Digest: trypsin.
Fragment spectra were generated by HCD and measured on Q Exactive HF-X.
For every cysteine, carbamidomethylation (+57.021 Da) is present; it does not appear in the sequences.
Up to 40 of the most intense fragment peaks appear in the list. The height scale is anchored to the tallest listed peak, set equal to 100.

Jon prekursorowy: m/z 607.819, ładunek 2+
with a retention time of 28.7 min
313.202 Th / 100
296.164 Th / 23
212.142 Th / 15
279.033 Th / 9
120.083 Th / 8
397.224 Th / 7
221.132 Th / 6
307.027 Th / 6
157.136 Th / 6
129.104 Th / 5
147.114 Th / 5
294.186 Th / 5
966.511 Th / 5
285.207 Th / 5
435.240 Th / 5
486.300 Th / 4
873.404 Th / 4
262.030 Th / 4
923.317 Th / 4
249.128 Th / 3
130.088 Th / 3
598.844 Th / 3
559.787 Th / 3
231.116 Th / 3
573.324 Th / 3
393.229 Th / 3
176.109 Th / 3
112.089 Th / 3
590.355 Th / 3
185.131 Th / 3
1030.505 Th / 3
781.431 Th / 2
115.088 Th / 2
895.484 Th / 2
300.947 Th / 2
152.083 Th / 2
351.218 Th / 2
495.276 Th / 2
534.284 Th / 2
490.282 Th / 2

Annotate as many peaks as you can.
immonium F at 120.08 | y1-H2O at 129.10 | y1-NH3 at 130.09 | y1 at 147.11 | a2 at 221.13 | b2-H2O at 231.12 | b2 at 249.13 | y4 at 486.30 | y10++ at 534.28 | y7 at 781.43 | y8 at 895.48 | y9 at 966.51

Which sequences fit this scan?
#1 FTANGTHPLEK | 0.99

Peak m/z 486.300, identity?
m/z 486.300 is assigned as y4, that is, the last 4 residues (PLEK), charge 1+.

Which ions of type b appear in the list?
b2.

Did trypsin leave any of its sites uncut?
None present.